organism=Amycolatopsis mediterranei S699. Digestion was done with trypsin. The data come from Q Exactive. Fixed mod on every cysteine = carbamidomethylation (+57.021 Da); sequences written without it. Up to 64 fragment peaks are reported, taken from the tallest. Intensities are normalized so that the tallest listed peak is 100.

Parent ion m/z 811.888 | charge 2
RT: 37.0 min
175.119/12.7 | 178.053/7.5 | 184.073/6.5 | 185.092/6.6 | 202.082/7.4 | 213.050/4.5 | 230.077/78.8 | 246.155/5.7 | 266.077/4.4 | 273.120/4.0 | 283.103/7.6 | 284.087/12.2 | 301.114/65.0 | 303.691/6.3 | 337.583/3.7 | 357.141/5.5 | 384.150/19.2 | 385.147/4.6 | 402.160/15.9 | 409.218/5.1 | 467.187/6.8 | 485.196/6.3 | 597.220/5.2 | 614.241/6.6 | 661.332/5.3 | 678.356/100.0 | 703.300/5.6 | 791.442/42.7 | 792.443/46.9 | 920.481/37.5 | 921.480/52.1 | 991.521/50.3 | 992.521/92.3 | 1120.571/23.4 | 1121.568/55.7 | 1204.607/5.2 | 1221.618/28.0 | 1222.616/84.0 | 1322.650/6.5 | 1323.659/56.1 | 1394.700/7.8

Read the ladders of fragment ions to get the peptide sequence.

Since the precursor at m/z 811.888 has charge 2+, its neutral mass is 1621.761 Da.

From a start of water plus a proton (19.018), the y ions read from the C-terminal end:
y1 175.119: +156.101 = R
y2 246.155: +71.036 = A
y3 409.218: +163.063 = Y
y? 678.356: +269.138 = a stretch of undetermined residues
y? 791.442: +113.086 = L/I
y? 920.481: +129.039 = E
y? 991.521: +71.040 = A
y? 1120.571: +129.050 = E
y? 1221.618: +101.047 = T
y? 1322.650: +101.032 = T
MH+ minus the last y ion: 300.12 = tentatively H + Y, or N + W, order unknown

b-ion ladder, read starting at the N-terminus, from a single proton (1.007):
b2 230.077: +229.070 = tentatively D + N, order unknown
b3 301.114: +71.037 = A
b4 402.160: +101.046 = T

What the steps support is [229.070 Da]ATTEAEL[269.138 Da]YAR; they leave the rest open. Read L as L or I.

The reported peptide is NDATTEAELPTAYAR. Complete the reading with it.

- ND: calculated 229.070, observed 229.070
- PTA: calculated 269.138, observed 269.138
Total: 1621.758 Da calculated, 1621.761 Da from the precursor.

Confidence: 99%
Matched peaks: y1 at 175.119, y2 at 246.155, y3 at 409.218, y6 at 678.356, y7 at 791.442, y8 at 920.481, y9 at 991.521, y10 at 1120.571, y11 at 1221.618, y12 at 1322.650, b2 at 230.077, b3 at 301.114, b4 at 402.160, y6-NH3 at 661.332, b2-NH3 at 213.050, b3-H2O at 283.103, b3-NH3 at 284.087, b4-H2O at 384.150, b5-H2O at 485.196, b6-H2O at 614.241, a2 at 202.082, a3 at 273.120